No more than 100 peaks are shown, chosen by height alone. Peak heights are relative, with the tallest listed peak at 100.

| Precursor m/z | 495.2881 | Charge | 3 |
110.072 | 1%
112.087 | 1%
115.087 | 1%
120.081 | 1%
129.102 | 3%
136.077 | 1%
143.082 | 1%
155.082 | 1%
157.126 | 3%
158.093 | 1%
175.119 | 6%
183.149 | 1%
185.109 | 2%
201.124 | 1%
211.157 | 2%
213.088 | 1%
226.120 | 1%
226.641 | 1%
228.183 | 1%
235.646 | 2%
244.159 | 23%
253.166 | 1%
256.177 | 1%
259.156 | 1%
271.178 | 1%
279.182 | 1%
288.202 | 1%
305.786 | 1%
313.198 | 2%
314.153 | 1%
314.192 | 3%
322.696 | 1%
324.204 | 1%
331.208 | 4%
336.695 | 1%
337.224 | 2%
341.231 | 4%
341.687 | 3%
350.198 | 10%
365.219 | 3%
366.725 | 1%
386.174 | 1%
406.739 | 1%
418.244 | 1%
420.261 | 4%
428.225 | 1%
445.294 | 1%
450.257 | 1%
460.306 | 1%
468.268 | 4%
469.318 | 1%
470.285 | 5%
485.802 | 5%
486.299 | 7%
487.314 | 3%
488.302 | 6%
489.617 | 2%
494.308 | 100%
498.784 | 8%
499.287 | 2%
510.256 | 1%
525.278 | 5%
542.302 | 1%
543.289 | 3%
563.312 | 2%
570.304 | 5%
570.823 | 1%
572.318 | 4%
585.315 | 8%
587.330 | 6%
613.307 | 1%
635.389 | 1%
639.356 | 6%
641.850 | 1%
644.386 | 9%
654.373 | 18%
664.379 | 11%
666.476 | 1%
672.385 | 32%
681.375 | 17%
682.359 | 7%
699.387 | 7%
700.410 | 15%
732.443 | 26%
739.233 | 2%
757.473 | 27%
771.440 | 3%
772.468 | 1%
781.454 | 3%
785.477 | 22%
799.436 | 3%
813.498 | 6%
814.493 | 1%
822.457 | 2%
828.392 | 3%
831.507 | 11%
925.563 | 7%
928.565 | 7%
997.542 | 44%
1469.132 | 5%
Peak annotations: 175.119 -> y1 | 487.314 -> y4 | 244.159 -> y4^2 | 699.387 -> y6 | 350.198 -> y6^2 | 406.739 -> y7^2 | 450.257 -> y8^2 | 498.784 -> y9^2 | 572.318 -> y10^2 | 341.231 -> b3 | 488.302 -> b4 | 672.385 -> b6 | 336.695 -> b6^2 | 997.542 -> b9 | 158.093 -> y1-NH3 | 314.192 -> y2-NH3 | 585.315 -> y5-NH3 | 681.375 -> y6-H2O | 682.359 -> y6-NH3 | 341.687 -> y6-NH3^2 | 563.312 -> y10-H2O^2 | 641.850 -> y11-NH3^2 | 324.204 -> b3-NH3 | 470.285 -> b4-H2O | 235.646 -> b4-H2O^2 | 654.373 -> b6-H2O | 460.306 -> a4 | 644.386 -> a6 | 489.617 -> p-NH3^3 | 201.124 -> int(SL) | 213.088 -> int(PD) | 228.183 -> int(VR-CO) | 256.177 -> int(VR) | 313.198 -> int(GVR) | 428.225 -> int(DGVR) | 510.256 -> int(PSLPD) | 525.278 -> int(PDGVR) | 112.087 -> immonium R-NH3 | 120.081 -> immonium F | 499.287 -> y9^2+i
Sequences that fit:
1) ALRFPSLPDGVRR - 99%
Elemental formula: C66H110N22O17 | Error: +0.4 ppm | Matched intensity: 42% | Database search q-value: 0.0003 | Source protein: Collagen alpha-2(XI) chain (Col11a2, Q64739) | Protein's organism: Mus musculus | Order taken from the database: A1-R3, P8-D9, G10-R12

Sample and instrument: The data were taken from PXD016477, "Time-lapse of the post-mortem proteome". Sampled organism(s): Mus musculus. Recorded for this sample: strain: CBB6F1; material: mandible (dentary); genotype: wild type; treatment: post-mortem at 21 °C; time: 24 h post-mortem. Proteins were subjected to digestion with trypsin. Tandem mass spectra were obtained on Q Exactive.